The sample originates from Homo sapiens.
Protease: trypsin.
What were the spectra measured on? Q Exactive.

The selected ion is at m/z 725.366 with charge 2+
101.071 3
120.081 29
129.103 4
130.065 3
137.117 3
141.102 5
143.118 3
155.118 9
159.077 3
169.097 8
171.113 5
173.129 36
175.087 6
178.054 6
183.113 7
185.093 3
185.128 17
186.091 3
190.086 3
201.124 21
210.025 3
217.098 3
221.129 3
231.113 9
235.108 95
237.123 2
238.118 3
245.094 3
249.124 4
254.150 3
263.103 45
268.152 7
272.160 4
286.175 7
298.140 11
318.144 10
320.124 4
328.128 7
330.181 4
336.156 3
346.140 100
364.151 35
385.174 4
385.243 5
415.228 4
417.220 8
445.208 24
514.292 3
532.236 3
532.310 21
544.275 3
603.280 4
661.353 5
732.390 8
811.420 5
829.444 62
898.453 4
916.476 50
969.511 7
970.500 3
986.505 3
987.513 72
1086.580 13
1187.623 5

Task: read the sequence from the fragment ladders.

The precursor at m/z 725.366, charge 2+, has a neutral mass of 1448.717 Da.

The y ions, taken from the C-terminus, build up from water plus a proton (19.018):
y1 185.128: +166.110 = R(+10.01)
y2 286.175: +101.047 = T
y3 385.243: +99.068 = V
y4 532.310: +147.067 = F
y5 661.353: +129.043 = E
y6 732.390: +71.037 = A
y7 829.444: +97.054 = P
y8 916.476: +87.032 = S
y9 987.513: +71.037 = A
y10 1086.580: +99.067 = V
y11 1187.623: +101.043 = T
How far from the last y ion to MH+? 262.10 = a mass that would fit D + F

The b ladder begins at 1.007 (a proton) and is read from the N-terminus:
b2 263.103: +262.096 = a mass that would fit D + F, or M + M
b3 364.151: +101.048 = T

Together the steps give <gap 262.096>TVASPAEFVTR(+10), with each open stretch written as its mass.

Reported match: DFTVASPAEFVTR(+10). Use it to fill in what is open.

262.096: DF, 262.095 by calculation
The whole peptide comes to 1448.718 Da, against 1448.717 measured.

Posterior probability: 0.99
Peak annotations: 346.14: b3-18, 235.11: a2, 987.51: y9, 829.44: y7, 916.48: y8, 263.10: b2, 173.13: int(TV-28), 364.15: b3, 120.08: F immonium, 445.21: b4-18, 201.12: int(TV), 532.31: y4, 185.13: y1, 1086.58: y10, 298.14: int(PAE), 231.11: int(FT-18), 732.39: y6, 169.10: int(PA), 286.18: y2, 183.11: int(TV-18), 969.51: y9-18, 385.24: y3, 141.10: int(PA-28), 1187.62: y11, 171.11: int(VA), 661.35: y5, 272.16: int(TVA), 249.12: int(FT), 385.17: int(SPAE), 415.23: y7(2+), 603.28: b6-18, 254.15: int(TVA-18), 336.16: a3, 544.28: int(PAEFV), 245.09: b2-18, 221.13: int(FT-28), 185.09: int(SP), 159.08: int(AS), 143.12: int(VA-28)